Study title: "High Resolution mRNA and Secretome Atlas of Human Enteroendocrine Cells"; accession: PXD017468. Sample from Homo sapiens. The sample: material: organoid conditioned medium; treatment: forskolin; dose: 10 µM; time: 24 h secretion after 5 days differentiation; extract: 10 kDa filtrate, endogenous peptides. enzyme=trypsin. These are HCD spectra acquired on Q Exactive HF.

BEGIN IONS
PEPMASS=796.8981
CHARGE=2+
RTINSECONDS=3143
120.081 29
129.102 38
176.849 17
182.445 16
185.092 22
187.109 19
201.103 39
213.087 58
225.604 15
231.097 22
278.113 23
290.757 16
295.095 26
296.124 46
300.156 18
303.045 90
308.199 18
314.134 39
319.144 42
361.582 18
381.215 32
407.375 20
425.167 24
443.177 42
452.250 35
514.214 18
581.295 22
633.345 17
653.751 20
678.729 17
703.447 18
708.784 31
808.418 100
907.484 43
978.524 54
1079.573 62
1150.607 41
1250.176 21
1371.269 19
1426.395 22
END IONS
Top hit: DPTEATAVGAVEASFK
Reliability: 99%
Theoretical neutral mass: 1591.7730 Da
Precursor error: +5.4 ppm
Bond coverage: 10 of 15
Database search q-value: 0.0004
Protein: Pyruvate kinase PKM (PKM, P14618)
Location: 407-422
Species: Homo sapiens
Precursor neutral mass: 1591.782 Da
Termini: one end was not made by the enzyme
Stretches of unproven order: D1-P2, G9-V11, S14-K16
Labelled peaks: y3 = 381.215; y4 = 452.250; y5 = 581.295; y8 = 808.418; y9 = 907.484; y10 = 978.524; y11 = 1079.573; y12 = 1150.607; b2 = 213.087; b3 = 314.134; b4 = 443.177; b5 = 514.214; y1-H2O = 129.102; b3-H2O = 296.124; b4-H2O = 425.167; a2 = 185.092; int(TE) = 231.097; int(AVE) = 300.156; Imm-F = 120.081